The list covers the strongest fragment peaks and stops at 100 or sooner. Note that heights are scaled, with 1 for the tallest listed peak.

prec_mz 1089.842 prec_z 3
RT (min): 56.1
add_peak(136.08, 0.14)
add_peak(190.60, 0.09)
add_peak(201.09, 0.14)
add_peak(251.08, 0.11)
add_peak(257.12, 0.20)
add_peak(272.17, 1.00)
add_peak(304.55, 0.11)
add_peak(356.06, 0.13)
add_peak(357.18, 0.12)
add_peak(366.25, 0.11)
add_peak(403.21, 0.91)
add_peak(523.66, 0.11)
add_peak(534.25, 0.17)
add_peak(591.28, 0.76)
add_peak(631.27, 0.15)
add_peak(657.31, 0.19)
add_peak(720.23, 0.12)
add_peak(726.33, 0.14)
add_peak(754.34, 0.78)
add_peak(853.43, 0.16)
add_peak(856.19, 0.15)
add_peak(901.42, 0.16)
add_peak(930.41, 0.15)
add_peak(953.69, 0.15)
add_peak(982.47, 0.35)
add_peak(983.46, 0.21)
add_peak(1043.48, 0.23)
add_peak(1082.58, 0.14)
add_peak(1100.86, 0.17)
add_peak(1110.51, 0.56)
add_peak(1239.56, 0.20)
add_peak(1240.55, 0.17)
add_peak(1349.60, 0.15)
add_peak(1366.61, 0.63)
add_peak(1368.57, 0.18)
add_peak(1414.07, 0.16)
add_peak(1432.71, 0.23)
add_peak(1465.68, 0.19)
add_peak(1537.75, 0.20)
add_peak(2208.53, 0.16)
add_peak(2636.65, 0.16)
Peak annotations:
ion	m/z
Y immonium	136.08
int(AE)	201.09
int(QQ)	257.12
y2	272.17
int(EVQ)	357.18
y3	403.21
y4	534.25
y5	591.28
b6	657.31
b7-H2O	726.33
y6	754.34
b9	930.41
b10	1043.48
y9	1110.51
y11-NH3	1349.60
y11	1366.61
y12	1465.68
Leading candidate: VAEDLESEGLMAEEVQAVQQQEVYGMMPR selected as M+1 (confidence 90%)
Intensity explained: 63% | Source protein: Spectrin alpha chain, non-erythrocytic 1 (SPTAN1, Q13813) | Order not fixed by the main ion series: V1-E6, S7-G9, M11-A17, Q21-V23, P28-R29

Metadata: The sample comes from Homo sapiens. Enzymatic digestion was performed using trypsin. Fragmented by HCD.